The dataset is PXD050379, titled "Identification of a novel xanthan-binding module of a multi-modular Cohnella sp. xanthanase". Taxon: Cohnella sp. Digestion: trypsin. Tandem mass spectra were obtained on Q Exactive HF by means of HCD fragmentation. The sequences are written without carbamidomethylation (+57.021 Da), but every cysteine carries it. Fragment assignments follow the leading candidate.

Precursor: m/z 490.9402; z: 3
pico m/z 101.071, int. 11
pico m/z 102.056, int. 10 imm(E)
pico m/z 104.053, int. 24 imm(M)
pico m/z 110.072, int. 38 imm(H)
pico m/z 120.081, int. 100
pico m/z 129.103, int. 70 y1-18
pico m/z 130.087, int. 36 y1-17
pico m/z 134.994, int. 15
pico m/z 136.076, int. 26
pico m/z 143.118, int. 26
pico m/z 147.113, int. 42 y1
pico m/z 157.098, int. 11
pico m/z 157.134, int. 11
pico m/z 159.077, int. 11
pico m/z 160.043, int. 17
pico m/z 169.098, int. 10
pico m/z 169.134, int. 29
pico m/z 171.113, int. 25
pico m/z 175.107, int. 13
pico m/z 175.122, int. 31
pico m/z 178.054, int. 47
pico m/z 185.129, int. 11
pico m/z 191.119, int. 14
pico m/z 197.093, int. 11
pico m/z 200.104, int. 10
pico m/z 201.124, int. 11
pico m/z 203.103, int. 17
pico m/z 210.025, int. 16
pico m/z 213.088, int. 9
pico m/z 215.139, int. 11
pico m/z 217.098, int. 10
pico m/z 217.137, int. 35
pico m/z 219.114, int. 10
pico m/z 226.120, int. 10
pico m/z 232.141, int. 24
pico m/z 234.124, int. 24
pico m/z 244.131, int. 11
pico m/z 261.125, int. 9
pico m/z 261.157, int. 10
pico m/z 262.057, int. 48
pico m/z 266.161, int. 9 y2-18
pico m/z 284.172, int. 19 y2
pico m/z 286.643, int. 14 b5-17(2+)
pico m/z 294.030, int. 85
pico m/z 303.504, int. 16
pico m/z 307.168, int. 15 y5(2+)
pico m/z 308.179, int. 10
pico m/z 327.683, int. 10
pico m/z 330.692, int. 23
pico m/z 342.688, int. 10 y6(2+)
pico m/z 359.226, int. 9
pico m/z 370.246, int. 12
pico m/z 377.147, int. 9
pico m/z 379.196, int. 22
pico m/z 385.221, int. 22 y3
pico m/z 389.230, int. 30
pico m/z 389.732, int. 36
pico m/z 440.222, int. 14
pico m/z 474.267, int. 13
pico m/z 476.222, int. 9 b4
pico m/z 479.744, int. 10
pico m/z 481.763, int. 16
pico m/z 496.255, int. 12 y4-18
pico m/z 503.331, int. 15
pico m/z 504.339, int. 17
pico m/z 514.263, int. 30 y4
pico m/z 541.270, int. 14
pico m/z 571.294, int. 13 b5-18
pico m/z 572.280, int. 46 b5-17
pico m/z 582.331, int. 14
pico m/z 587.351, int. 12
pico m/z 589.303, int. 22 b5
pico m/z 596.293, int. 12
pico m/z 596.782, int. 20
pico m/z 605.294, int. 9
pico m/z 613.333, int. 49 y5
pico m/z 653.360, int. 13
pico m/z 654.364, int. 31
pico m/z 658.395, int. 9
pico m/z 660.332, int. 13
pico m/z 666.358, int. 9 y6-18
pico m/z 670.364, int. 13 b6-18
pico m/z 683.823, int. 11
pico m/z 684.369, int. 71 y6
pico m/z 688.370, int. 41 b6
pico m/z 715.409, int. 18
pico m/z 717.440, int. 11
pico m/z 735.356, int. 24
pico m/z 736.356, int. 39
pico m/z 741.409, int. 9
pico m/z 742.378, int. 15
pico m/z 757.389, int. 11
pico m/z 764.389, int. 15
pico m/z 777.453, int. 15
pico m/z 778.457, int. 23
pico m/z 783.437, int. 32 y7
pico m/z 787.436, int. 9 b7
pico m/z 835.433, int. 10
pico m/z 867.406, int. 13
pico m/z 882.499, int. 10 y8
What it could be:
  MDKTIVVAVETHK	confident
Modified residues: none | Mass error: +5.1 ppm | Protein: Small ribosomal subunit protein uS17 (rpsQ, A0ABT6T992) | Observed mass: 1469.799 Da